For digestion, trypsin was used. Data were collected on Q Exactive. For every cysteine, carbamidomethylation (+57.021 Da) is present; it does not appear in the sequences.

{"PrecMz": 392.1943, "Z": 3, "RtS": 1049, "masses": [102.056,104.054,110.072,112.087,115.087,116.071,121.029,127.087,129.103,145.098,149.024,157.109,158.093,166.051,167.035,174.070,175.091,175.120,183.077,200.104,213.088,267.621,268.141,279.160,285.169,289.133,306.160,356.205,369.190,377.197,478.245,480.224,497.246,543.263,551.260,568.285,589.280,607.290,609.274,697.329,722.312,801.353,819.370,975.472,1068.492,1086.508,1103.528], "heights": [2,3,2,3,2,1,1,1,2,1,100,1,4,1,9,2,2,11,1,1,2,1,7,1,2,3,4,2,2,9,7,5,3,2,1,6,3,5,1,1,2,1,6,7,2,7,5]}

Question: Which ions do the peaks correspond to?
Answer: 175.120: y1; 306.160: y2; 377.197: y3; 478.245: y4; 607.290: y5; 722.312: y6; 819.370: y7; 975.472: y8; 1103.528: y9; 200.104: b2; 356.205: b3; 568.285: b5; 697.329: b6; 157.109: y1-H2O; 158.093: y1-NH3; 289.133: y2-NH3; 589.280: y5-H2O; 801.353: y7-H2O; 1086.508: y9-NH3; 543.263: y9-H2O^2; 183.077: b2-NH3; 551.260: b5-NH3; 369.190: RPD internal; 497.246: QRPD internal; 102.056: E immonium; 104.054: M immonium; 112.087: R-NH3 immonium

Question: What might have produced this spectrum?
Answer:
1) AQRPDETAMR [0.99]

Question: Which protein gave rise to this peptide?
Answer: PPM-type phosphatase domain-containing protein (HMPREF9195_01936, A0AA87TEH6, Treponema medium), residues 107 to 116.

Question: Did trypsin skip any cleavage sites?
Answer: None present.

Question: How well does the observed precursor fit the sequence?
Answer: Against the calculated m/z of 392.1926, the error is +4.3 ppm.

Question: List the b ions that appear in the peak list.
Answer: b2, b3, b5 and b6.